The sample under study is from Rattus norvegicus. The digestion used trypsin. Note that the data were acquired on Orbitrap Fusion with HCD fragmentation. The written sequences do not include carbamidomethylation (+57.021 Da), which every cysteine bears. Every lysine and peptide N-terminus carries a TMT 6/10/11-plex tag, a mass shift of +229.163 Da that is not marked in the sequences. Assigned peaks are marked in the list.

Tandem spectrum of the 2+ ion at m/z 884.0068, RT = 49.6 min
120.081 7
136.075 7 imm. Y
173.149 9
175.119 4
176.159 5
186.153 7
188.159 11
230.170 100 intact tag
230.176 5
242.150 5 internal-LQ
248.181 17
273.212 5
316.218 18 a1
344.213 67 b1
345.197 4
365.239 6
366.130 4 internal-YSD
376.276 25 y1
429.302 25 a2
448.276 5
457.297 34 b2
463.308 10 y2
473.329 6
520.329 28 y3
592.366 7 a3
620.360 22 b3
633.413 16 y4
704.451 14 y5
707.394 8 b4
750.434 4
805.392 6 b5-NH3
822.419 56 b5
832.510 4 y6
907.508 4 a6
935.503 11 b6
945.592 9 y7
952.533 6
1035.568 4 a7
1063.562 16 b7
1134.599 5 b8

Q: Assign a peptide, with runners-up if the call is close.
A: NLYSDLQALGSK (prob. 99%)